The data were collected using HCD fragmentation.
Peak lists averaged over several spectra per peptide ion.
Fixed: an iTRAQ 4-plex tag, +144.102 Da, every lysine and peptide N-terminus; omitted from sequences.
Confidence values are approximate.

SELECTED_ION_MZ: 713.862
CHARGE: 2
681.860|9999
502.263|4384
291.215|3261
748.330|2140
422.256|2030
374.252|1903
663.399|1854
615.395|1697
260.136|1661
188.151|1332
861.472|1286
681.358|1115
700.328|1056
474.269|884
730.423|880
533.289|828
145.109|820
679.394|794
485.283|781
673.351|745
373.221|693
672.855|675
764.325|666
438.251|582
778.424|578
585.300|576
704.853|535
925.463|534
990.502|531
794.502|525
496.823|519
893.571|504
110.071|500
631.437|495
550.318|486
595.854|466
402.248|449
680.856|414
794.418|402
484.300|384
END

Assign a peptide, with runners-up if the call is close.
  DLEM(+15.99)DLQMK (confidence 98%)

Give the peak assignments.
precursor-CH4SO^2+ 681.860
b3 502.263
y1 291.215
y2 422.256
y4 663.399
b1 260.136
y6-CH4SO 861.472
b5-CH4SO 700.328
a3 474.269
y3-NH3 533.289
cleaved tag 145.109
b2 373.221
b5 764.325
y5 778.424
b4-CH4SO 585.300
precursor-H2O^2+ 704.853
y6 925.463
y7-CH4SO 990.502
y3 550.318

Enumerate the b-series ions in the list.
b1, b2, b3 and b5.

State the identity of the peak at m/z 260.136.
You are looking at b1 at m/z 260.136, which corresponds to the first residue (D), charge 1+.

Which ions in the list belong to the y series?
y1, y2, y3, y4, y5 and y6.